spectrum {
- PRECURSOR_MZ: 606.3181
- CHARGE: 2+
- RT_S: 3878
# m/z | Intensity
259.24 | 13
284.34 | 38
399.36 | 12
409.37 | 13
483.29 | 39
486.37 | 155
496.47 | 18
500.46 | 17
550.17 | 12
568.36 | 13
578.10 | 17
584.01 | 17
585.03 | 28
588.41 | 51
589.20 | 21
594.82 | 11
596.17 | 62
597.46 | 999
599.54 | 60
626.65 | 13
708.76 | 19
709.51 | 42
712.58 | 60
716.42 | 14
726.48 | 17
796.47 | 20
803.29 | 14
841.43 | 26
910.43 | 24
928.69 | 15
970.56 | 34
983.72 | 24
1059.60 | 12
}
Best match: QLEELLSDMK[+6.0201] (confident)
Modifications: a heavy SILAC label on K10; Calculated mass: 1210.6211 Da; Error: +0.5 ppm; Cleavages seen: 6 of 9; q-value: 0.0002; Neutral mass: 1210.622 Da
Annotated peaks: y(2) (284.34), y(4) (486.37), y(5) (599.54), y(6) (712.58), y(7) (841.43), y(8) (970.56), b(4)-NH3 (483.29), b(6)-NH3 (709.51), b(8)-H2O (910.43), parent-H2O++ (597.46)

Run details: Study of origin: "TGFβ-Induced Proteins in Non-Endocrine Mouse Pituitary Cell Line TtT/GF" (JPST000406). Source species: Mus musculus. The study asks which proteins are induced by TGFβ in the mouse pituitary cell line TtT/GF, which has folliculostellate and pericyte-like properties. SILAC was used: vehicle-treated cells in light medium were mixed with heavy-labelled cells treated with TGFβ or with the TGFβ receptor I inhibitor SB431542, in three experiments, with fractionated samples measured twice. Experimental condition: strain: TtT/GF; material: cultured cells; silac mix: vehicle (light) and SB431542 TGFβ receptor I inhibitor (heavy); fraction: fraction 3. The protease here was trypsin. The spectra were recorded on LTQ Orbitrap. Low-resolution MS/MS; allow 0.5 m/z on fragment masses.